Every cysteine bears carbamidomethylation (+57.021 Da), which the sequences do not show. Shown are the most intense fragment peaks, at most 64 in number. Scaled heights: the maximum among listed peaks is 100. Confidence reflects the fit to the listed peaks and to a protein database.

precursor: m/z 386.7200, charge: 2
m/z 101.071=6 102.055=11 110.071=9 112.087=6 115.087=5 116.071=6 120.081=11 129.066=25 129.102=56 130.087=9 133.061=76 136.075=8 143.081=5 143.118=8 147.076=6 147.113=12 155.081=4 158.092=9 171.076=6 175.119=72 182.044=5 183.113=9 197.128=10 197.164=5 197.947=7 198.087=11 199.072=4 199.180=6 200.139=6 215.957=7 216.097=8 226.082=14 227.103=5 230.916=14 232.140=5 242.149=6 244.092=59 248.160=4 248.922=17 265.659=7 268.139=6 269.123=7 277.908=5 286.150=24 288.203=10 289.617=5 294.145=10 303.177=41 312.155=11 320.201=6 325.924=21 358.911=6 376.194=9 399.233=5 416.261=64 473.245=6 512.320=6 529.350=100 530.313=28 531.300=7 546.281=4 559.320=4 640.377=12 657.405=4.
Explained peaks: 101.071 = imm. Q; 102.055 = a1; 112.087 = imm. R-NH3; 158.092 = y1-NH3; 175.119 = y1; 216.097 = a3; 226.082 = b3-H2O; 244.092 = b3; 288.203 = y2; 399.233 = y3-NH3; 416.261 = y3; 512.320 = y4-NH3; 529.350 = y4
Candidate sequences:
- EGGIQLR (80%)
Precursor neutral mass: 771.425 Da

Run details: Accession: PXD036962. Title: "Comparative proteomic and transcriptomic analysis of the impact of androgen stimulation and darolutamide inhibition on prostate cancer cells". The sample was taken from Homo sapiens. Conditions of this sample: strain: VCaP; material: prostate cancer cell line. Proteins were proteolysed with trypsin. The mass spectrometer used was Q Exactive Plus, with HCD as the fragmentation method.